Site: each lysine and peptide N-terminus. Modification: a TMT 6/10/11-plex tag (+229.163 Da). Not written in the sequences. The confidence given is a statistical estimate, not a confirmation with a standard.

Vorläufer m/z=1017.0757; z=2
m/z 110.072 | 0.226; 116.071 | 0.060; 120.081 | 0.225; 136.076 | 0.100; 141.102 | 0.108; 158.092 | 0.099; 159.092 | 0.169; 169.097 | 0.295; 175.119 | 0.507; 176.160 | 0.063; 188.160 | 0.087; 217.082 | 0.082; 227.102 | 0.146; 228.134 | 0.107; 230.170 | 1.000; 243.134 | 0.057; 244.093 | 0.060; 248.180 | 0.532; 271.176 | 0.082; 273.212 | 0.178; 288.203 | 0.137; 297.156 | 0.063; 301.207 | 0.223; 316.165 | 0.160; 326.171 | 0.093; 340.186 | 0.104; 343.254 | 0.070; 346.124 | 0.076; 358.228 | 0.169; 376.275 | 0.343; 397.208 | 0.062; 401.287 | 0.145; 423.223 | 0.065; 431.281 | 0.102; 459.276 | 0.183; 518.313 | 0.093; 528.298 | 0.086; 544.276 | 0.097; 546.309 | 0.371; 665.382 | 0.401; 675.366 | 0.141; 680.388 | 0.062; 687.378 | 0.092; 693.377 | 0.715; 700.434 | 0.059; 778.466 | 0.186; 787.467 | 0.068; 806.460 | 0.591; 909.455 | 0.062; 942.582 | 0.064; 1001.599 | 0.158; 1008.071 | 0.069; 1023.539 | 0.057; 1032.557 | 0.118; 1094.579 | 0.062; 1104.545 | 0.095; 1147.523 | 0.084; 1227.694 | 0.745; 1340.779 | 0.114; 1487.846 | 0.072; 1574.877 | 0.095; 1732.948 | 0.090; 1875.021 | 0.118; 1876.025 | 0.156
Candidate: AGTSFIPELTSGLELLR (confidence 99%)
Molecular formula: C89[13C]4H154N21[15N]O28; Calculated mass: 2032.1407 Da; Error: -1.9 ppm; Intensity explained: 67%; Bonds covered: 12 of 16; Neutral mass: 2032.137 Da; Order not shown by the fragments: P7-E8, L9-T10, G12-E14
Peak annotations:
m/z 120.081: imm. F
m/z 158.092: y1-NH3+
m/z 175.119: y1+
m/z 227.102: PE internal
m/z 230.170: tag ion
m/z 243.134: EL internal
m/z 271.176: y2-NH3+
m/z 273.212: a1+
m/z 288.203: y2+
m/z 301.207: b1+
m/z 340.186: IPE internal
m/z 358.228: b2+
m/z 401.287: y3+
m/z 431.281: a3+
m/z 459.276: b3+
m/z 518.313: a4+
m/z 528.298: b4-H2O+
m/z 546.309: b4+
m/z 665.382: a5+
m/z 675.366: b5-H2O+
m/z 693.377: b5+
m/z 700.434: y6+
m/z 778.466: a6+
m/z 787.467: y7+
m/z 806.460: b6+
m/z 1001.599: y9+
m/z 1008.071: prec-H2O++
m/z 1032.557: b8+
m/z 1227.694: y11+
m/z 1340.779: y12+
m/z 1487.846: y13+
m/z 1574.877: y14+
m/z 1732.948: y16+

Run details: Sample organism: Equus caballus. Sample details: strain: Thoroughbred; material: gluteus medius muscle; mixed groups: 5 RER-susceptible and 5 control horses in one TMT11 multiplex. The protein sample was treated with trypsin for digestion. Tandem mass spectra were obtained on Q Exactive HF.